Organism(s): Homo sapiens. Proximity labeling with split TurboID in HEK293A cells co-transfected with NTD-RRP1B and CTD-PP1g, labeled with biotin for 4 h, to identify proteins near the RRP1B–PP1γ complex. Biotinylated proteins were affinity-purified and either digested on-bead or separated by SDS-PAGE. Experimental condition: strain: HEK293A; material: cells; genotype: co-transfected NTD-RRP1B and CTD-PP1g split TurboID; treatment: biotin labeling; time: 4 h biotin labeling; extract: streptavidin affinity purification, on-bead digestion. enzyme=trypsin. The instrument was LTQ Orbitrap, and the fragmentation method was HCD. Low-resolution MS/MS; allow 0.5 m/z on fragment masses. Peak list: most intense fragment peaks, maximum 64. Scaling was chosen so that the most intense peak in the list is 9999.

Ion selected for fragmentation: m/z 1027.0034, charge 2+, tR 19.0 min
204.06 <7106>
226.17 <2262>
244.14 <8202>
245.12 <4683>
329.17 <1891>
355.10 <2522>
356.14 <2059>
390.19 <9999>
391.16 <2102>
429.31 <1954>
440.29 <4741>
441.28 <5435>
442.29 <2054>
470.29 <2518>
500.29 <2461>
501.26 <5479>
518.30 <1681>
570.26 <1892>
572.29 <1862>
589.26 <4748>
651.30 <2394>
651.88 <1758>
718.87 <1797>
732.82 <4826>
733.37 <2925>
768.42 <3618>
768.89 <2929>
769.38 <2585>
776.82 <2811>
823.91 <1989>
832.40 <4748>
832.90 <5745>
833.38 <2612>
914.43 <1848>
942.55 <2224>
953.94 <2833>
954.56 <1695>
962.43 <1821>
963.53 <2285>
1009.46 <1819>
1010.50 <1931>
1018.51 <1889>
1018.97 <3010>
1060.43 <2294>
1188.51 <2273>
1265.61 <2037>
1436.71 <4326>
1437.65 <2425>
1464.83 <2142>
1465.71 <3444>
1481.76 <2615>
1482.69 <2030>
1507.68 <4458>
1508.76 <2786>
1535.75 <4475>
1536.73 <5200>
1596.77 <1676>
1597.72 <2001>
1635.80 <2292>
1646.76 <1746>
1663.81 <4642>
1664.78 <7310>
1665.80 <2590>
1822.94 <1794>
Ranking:
1) KAEKDSERDELYAQWGK (confidence 99%)
PTMs: none | Elemental formula: C89H137N25O31 | Monoisotopic mass: 2051.9912 Da | Error: +0.5 ppm | Matched intensity: 49% | From protein: BUD13 homolog (BUD13, Q9BRD0) | Organism: Homo sapiens | Observed mass: 2051.992 Da | Order not fixed by the main ion series: K1-E3, S6-E7, R8-E10, G16-K17
Fragment ions:
y2 204.06
y3 390.19
y4 518.30
y5 589.26
y10 1265.61
y12 1481.76
y13 1596.77
b3 329.17
b5 572.29
b10 1188.51
b11^2+ 651.30
b12 1464.83
b12^2+ 732.82
b13 1535.75
b13^2+ 768.42
b14 1663.81
b14^2+ 832.90
y4-H2O 500.29
y4-NH3 501.26
b4-NH3 440.29
b14-NH3 1646.76
a4 429.31
a14 1635.80
b16^2+ or y16-H2O^2+ 953.94
precursor-NH3^2+ 1018.97
y3 13C 391.16
y12 13C 1482.69
b13 13C 1536.73
y13 13C 1597.72